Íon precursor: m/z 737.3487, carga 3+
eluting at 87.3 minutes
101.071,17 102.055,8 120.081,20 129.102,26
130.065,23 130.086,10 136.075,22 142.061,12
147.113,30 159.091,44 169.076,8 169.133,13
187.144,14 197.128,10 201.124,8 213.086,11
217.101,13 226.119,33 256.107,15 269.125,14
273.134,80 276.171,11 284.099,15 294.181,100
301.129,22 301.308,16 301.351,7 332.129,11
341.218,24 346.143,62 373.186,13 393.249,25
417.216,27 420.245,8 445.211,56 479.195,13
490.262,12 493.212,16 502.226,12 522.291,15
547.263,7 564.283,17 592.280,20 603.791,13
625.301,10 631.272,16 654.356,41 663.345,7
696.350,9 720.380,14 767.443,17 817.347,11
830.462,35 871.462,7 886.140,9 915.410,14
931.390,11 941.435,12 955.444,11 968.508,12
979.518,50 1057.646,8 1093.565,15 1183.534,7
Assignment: NWPQFEEWNPDLPHTTAK (strong)
Modifications: none; Intensity explained: 38%; From protein: Protein kinase C and casein kinase substrate in neurons protein 1 (Pacsin1, Q61644); Species: Mus musculus; Order taken from the database: N1-W2, P3-E7, P10-D11, P13-H14, T15-A17
Ions assigned: 101.071 is immonium Q | 102.055 is immonium E | 120.081 is immonium F | 129.102 is y1-H2O | 130.086 is y1-NH3 | 147.113 is y1 | 159.091 is immonium W | 201.124 is y2-NH3 | 273.134 is a2 | 284.099 is b2-NH3 | 301.129 is b2 | 373.186 is int PQF | 420.245 is y4 | 490.262 is y9++ | 502.226 is int PQFE | 631.272 is int PQFEE | 654.356 is y6 | 767.443 is y7 | 817.347 is int PQFEEW | 931.390 is b7 | 979.518 is y9 | 1093.565 is y10

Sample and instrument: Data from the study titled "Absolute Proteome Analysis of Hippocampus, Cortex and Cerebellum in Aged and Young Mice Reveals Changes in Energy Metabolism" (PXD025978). Species: Mus musculus. Recorded for this sample: strain: C57BL/10J; extract: SDS lysate, MED FASP LysC and trypsin digest. Proteins were digested with trypsin. Acquisition: HCD on Q Exactive HF.